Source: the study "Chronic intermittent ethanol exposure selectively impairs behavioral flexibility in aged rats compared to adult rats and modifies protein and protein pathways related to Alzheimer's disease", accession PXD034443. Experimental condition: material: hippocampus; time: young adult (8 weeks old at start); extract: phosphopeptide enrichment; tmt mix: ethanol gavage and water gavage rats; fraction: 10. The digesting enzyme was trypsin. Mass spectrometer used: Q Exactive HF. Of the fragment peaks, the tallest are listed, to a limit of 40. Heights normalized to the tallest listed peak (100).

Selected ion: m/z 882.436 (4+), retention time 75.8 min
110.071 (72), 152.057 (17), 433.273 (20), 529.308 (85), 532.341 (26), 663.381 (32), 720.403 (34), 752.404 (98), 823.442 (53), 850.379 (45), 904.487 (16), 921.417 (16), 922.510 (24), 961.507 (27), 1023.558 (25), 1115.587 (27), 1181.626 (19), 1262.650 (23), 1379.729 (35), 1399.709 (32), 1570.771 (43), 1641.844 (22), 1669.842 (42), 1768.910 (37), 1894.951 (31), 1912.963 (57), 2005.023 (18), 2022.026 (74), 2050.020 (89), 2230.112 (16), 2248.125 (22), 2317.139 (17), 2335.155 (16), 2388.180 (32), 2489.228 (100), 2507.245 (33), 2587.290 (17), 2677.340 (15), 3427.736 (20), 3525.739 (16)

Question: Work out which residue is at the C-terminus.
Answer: Arginine, written R.

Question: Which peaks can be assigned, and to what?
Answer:
- y5, 529.308
- y8 +PGS(+79.97), 850.379
- y9 +A, 921.417
- b1 +(+304.21)-Q, 433.273
- b2 +V, 532.341
- b3 +M, 663.381
- b4 +G, 720.403
- b6 +PS, 904.487
- b7 +G, 961.507
- b9 +PG, 1115.587
- b10 +F, 1262.650
- b11 +H, 1399.709
- b13 +GN, 1570.771
- b14 +V, 1669.842
- b15 +V, 1768.910
- b17 +SG, 1912.963
- b18 +H, 2050.020
- b20 +PT, 2248.125
- b21 +S, 2335.155
- b23 +AT, 2507.245
- b25 +VA, 2677.340
- y8-H3PO4, 752.404
- y9-H3PO4, 823.442
- y10-H3PO4, 922.510
- y11-H3PO4, 1023.558
- y13-H3PO4, 1181.626
- y15-H3PO4, 1379.729
- b17-H2O, 1894.951
- b20-H2O, 2230.112
- b21-H2O, 2317.139
- b22-H2O, 2388.180
- b23-H2O, 2489.228
- a14, 1641.844
- a18, 2022.026
- immonium H, 110.071

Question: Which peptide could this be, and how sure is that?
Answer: (+304.21)-QVMGPSGPGFHGNVVSGHPTSATVAPGS(+79.97)PSLGR
Confidence: 0.99
Next best: none

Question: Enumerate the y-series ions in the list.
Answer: y5, y8 and y9.

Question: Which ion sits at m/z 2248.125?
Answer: It is b20 at m/z 2248.125: the first 20 residues (QVMGPSGPGFHGNVVSGHPT), charge 1+.